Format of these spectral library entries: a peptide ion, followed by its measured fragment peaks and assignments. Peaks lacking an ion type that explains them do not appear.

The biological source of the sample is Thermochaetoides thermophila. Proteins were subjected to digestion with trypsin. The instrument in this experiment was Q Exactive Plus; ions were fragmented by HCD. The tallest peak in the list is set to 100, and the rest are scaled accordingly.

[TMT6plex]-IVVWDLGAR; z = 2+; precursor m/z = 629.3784
BEGIN PEAKS
112.087	2 [immonium R-NH3]
158.092	7 [y1-NH3]
159.091	2 [immonium W]
175.119	20 [y1]
229.129	5 [y2-NH3]
230.170	32 [intact tag]
286.151	9 [y3-NH3]
302.113	3 [int. WD]
303.177	3 [y3]
315.258	18 [a1]
343.253	32 [b1]
398.251	2 [y4-H2O]
399.234	6 [y4-NH3]
401.181	2 [int. VWD]
414.326	3 [a2]
416.261	100 [y4]
442.322	26 [b2]
500.250	1 [int. VVWD]
513.396	2 [a3]
514.263	3 [y5-NH3]
531.287	3 [y5]
541.390	26 [b3]
620.374	4 [prec-H2O^2+]
699.476	2 [a4]
700.340	2 [y6-NH3]
717.366	10 [y6]
727.469	7 [b4]
816.436	17 [y7]
842.496	93 [b5]
915.504	39 [y8]
955.581	8 [b6]
1012.602	10 [b7]
1083.635	6 [b8]
END PEAKS
How sure: 99%

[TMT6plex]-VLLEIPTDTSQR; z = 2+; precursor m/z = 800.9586
BEGIN PEAKS
175.119	20 [y1]
216.098	6 [int. SQ]
230.170	61 [intact tag]
286.150	7 [y2-NH3]
301.243	33 [a1]
314.134	5 [int. PTD]
329.238	62 [b1]
356.216	4 [int. LLE]
373.182	4 [y3-NH3]
390.209	4 [y3]
414.326	4 [a2]
442.322	49 [b2]
491.256	84 [y4]
527.411	4 [a3]
555.405	32 [b3]
656.454	9 [a4]
684.448	100 [b4]
769.537	8 [a5]
787.357	14 [y7-NH3]
791.953	13 [prec-H2O^2+]
792.455	16 [prec-H2O^2+ isotope]
797.533	74 [b5]
804.384	68 [y7]
900.446	3 [y8-NH3]
917.467	34 [y8]
1028.498	4 [y9-H2O]
1046.509	28 [y9]
1110.660	22 [b8]
1159.593	33 [y10]
1272.678	48 [y11]
END PEAKS
How sure: 99%

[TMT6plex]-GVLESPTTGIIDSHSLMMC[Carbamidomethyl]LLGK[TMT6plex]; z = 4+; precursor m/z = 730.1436
BEGIN PEAKS
110.070	8 [immonium H]
133.042	14 [immonium C(cam)]
230.169	30 [intact tag]
376.274	57 [y1]
433.296	100 [y2]
546.380	56 [y3]
628.386	11 [b4]
659.464	9 [y4]
715.420	19 [b5]
819.488	8 [y5]
853.450	10 [b15-H2O^2+]
853.953	13 [b15-H2O^2+ isotope]
862.449	23 [b15^2+]
909.992	19 [b16-H2O^2+]
910.493	27 [b16-H2O^2+ isotope]
918.997	15 [b16^2+]
984.519	29 [b17^2+]
1050.040	10 [b18^2+]
1050.543	17 [b18^2+ isotope]
1071.587	10 [b9]
1130.058	10 [b19^2+]
END PEAKS
How sure: 99%

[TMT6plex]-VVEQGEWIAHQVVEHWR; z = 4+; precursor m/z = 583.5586
BEGIN PEAKS
101.071	6 [immonium Q]
102.055	21 [immonium E]
110.071	24 [immonium H]
159.091	65 [immonium W]
175.119	12 [y1]
181.108	5 [int. AH-CO]
187.071	8 [int. GE]
209.103	24 [int. AH]
230.170	9 [intact tag]
266.124	9 [int. HQ]
301.243	10 [a1]
322.186	7 [int. IAH]
329.238	39 [b1]
337.161	11 [int. AHQ]
361.197	13 [y2]
373.149	9 [int. GEW]
400.311	6 [a2]
428.306	79 [b2]
498.256	28 [y3]
529.353	11 [a3]
545.779	38 [y8^2+]
557.348	100 [b3]
572.786	6 [y9-NH3^2+]
581.298	41 [y9^2+]
627.298	35 [y4]
637.840	28 [y10^2+]
657.413	5 [a4]
685.407	21 [b4]
722.368	6 [y11-NH3^2+]
722.869	7 [y11-NH3^2+ isotope]
725.402	8 [b5-NH3]
726.365	39 [y5]
730.880	39 [y11^2+]
742.428	40 [b5]
753.898	7 [b11^2+]
786.394	6 [y12-H2O^2+]
795.401	8 [y12^2+]
823.912	29 [y13^2+]
825.435	50 [y6]
843.476	9 [a6]
854.445	15 [b6-NH3]
871.472	46 [b6]
879.430	8 [y14-NH3^2+]
936.469	10 [y7-NH3]
953.494	57 [y7]
1057.548	6 [b7]
1090.552	23 [y8]
1161.588	25 [y9]
END PEAKS
How sure: 99%

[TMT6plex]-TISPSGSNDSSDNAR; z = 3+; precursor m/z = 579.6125
BEGIN PEAKS
145.060	3 [int. SG]
167.081	5 [int. SP-H2O]
175.118	9 [y1]
185.091	3 [int. SP]
202.082	5 [int. SN]
230.076	6 [int. ND]
230.169	10 [intact tag]
246.155	3 [y2]
331.216	9 [b1]
360.198	21 [y3]
416.305	3 [a2]
444.300	31 [b2]
475.224	11 [y4]
503.338	7 [a3]
513.322	23 [b3-H2O]
531.333	100 [b3]
562.256	34 [y5]
631.279	4 [y6-H2O]
649.288	55 [y6]
687.421	6 [a5]
697.406	3 [b5-H2O]
715.417	26 [b5]
744.445	3 [a6]
746.303	7 [y7-H2O]
754.426	3 [b6-H2O]
764.315	38 [y7]
772.438	25 [b6]
831.481	4 [a7]
841.460	11 [b7-H2O]
859.469	16 [b7]
861.335	9 [y8-NH3]
878.358	22 [y8]
948.361	5 [y9-NH3]
965.390	7 [y9]
1004.398	3 [y10-H2O]
1005.386	8 [y10-NH3]
1022.412	10 [y10]
1091.433	3 [y11-H2O]
1092.422	7 [y11-NH3]
1109.446	7 [y11]
END PEAKS
How sure: 99%

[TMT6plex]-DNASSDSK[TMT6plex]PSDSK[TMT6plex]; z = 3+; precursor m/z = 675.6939
BEGIN PEAKS
230.169	53 [intact tag]
345.196	17 [b1]
376.274	7 [y1]
445.295	5 [y2-H2O]
459.238	7 [b2]
463.306	67 [y2]
530.273	8 [b3]
578.331	7 [y3]
603.857	100 [y7^2+]
632.330	53 [b8^2+]
661.369	6 [y8^2+]
665.362	6 [y4]
669.690	28 [prec-H2O^3+]
670.023	54 [prec-NH3^3+]
680.859	5 [b9^2+]
704.336	8 [b5]
744.403	6 [y5-H2O]
748.402	11 [y10^2+]
762.418	73 [y5]
781.886	77 [b11^2+]
783.922	8 [y11^2+]
819.367	82 [b6]
825.400	7 [b12^2+]
840.947	18 [y12^2+]
906.395	7 [b7]
END PEAKS
How sure: 99%